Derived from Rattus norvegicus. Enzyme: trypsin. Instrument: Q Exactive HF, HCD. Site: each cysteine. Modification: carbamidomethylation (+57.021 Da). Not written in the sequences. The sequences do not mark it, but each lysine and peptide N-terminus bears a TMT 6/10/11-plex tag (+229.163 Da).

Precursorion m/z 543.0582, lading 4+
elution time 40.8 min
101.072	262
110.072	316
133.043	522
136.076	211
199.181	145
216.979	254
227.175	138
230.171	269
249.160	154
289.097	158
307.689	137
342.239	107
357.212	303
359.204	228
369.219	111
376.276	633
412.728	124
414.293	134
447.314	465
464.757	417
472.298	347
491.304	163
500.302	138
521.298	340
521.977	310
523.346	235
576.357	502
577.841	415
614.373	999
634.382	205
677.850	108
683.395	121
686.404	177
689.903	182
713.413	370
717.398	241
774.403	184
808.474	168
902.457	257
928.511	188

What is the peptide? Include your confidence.
ELAACQLLISQHEAK - 0.99

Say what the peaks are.
376.28 [y1], 447.31 [y2], 576.36 [y3], 713.41 [y4], 357.21 [y4++], 928.51 [y6], 464.76 [y6++], 521.30 [y7++], 577.84 [y8++], 634.38 [y9++], 472.30 [b2], 614.37 [b4], 774.40 [b5], 902.46 [b6], 412.73 [y5-NH3++], 689.90 [y10-NH3++], 199.18 [int(LL-CO)], 227.18 [int(LL)], 289.10 [int(CQ)], 101.07 [Imm-Q], 110.07 [Imm-H], 133.04 [Imm-C(cam)], 230.17 [cleaved tag]

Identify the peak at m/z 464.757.
The annotation at m/z 464.757 is y6++, which stands for the last 6 residues (SQHEAK), charge 2+.

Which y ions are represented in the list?
y1, y2, y3, y4, y6, y7, y8 and y9.

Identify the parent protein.
Kinesin heavy chain isoform 5C (Kif5c, P56536), residues 624 to 638.

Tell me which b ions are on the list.
b2, b4, b5 and b6.